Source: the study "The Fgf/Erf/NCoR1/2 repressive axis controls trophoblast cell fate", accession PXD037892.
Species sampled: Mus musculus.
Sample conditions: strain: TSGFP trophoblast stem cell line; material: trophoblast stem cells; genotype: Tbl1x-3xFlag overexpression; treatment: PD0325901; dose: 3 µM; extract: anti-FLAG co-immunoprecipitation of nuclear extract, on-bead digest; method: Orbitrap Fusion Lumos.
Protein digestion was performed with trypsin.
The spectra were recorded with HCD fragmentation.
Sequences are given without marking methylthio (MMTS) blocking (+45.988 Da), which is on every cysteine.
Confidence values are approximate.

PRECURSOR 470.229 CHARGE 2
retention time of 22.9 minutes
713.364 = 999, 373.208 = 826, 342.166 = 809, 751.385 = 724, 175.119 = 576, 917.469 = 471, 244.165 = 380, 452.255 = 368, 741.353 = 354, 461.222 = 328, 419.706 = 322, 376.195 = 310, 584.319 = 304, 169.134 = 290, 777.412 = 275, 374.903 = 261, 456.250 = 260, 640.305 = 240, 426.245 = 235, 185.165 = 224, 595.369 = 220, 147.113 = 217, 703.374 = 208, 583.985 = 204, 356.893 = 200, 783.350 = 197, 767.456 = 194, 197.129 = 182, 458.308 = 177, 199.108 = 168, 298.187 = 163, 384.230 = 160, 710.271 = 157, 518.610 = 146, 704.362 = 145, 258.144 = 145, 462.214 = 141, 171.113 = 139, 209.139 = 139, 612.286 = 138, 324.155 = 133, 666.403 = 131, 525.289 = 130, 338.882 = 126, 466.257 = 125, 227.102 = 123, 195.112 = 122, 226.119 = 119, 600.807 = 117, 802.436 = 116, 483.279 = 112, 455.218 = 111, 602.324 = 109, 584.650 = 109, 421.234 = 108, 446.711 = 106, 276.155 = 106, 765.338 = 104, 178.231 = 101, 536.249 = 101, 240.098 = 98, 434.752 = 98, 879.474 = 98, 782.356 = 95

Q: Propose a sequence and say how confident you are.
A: TPTSQSYR (prob. 95%)

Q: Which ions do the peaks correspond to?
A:
| m/z | ion |
|---|---|
| 171.113 | a(2) |
| 175.119 | y(1) |
| 199.108 | b(2) |
| 419.706 | y(7)++ |
| 461.222 | prec-H2O++ |
| 536.249 | y(4)-NH3 |
| 640.305 | y(5) |
| 741.353 | y(6) |
| 765.338 | b(7) |

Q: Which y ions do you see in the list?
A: y1, y5, y6 and y7.

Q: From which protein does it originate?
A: Zinc finger protein 281 (Znf281, Q99LI5), residues 886 to 893; the same sequence is also encoded elsewhere (other genes: 1).

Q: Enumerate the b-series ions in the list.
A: b2 and b7.

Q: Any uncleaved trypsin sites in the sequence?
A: The peptide contains none.